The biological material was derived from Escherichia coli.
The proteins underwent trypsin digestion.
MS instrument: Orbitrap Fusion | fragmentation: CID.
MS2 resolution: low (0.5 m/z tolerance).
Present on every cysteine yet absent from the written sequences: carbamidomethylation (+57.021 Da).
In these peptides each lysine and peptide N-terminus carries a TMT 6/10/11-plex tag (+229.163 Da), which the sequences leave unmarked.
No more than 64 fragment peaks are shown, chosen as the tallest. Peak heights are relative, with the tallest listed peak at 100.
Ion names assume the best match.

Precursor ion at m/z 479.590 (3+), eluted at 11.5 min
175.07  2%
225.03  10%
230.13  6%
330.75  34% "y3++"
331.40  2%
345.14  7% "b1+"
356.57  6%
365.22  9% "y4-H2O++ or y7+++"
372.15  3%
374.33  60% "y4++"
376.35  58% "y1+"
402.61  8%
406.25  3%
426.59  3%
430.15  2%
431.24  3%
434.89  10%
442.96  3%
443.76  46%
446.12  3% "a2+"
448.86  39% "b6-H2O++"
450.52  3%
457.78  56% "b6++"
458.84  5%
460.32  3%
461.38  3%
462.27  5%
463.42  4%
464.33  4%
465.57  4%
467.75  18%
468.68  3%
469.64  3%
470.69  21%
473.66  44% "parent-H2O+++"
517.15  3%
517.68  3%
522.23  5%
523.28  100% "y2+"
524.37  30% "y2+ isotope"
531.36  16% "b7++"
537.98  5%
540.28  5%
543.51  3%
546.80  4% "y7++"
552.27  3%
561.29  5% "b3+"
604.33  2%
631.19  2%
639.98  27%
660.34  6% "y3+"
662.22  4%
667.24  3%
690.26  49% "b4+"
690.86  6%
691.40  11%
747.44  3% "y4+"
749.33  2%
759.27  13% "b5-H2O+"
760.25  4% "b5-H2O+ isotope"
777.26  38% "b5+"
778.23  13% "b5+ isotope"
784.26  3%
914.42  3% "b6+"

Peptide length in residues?
Length: 8 residues.

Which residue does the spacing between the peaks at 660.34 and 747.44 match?
The separation is 87.10, consistent with serine (S) at residue mass 87.03.

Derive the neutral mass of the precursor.
The calculation (m/z − 1.00728) × 3 returns 1435.748 Da.

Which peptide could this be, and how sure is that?
DESESHFK
Reliability: 99%

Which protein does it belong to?
N(4)-acetylcytidine amidohydrolase (yqfB, P67604), residues 27 to 34.

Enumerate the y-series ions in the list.
y1, y2, y3, y4 and y7.